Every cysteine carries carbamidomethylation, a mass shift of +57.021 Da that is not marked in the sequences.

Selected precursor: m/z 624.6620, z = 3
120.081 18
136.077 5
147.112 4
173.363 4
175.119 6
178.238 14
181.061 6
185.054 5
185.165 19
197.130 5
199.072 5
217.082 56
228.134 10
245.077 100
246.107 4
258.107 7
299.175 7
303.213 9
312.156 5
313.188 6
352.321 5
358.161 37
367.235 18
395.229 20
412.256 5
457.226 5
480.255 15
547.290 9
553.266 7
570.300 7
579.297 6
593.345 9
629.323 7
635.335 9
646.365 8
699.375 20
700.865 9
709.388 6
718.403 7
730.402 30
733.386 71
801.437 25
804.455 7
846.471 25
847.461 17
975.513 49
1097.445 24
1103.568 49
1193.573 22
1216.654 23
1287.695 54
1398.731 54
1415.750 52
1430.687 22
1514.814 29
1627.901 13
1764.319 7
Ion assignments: {"147.112": "y(1)", "303.213": "y(2)", "547.290": "y(4)", "733.386": "y(6)", "846.471": "y(7)", "975.513": "y(8)", "1103.568": "y(9)", "1216.654": "y(10)", "1287.695": "y(11)", "1415.750": "y(12)", "1514.814": "y(13)", "1627.901": "y(14)", "245.077": "b(2)", "358.161": "b(3)", "457.226": "b(4)", "629.323": "y(5)-17", "635.335": "y(11)-18^2+", "1398.731": "y(12)-17", "699.375": "y(12)-18^2+", "217.082": "a(2)", "228.134": "int VQ", "258.107": "int QE", "313.188": "int QAL", "412.256": "int LVQA"}
Possible sequences:
#1 DELVQALQEISVEDRK | 0.99
PTMs: none | Chemical formula: C79H134N22O30 | Calculated monoisotopic mass: 1870.9636 Da | Mass error: +0.3 ppm | Explained intensity: 65% | Neutral mass: 1870.964 Da | Residues whose order the peaks leave open: D1-E2, S11-V12, E13-D14

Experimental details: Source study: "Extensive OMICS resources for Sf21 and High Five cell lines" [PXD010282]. Species listed for the study: Spodoptera frugiperda and Trichoplusia ni. Experimental condition: strain: High Five; material: cells; extract: tryptic peptides, high pH reversed-phase prefractionated; method: MaxQuant Andromeda peak list, HCD FTMS. Proteins were digested with trypsin. The software merged each recognised isotope cluster into one peak at charge 1.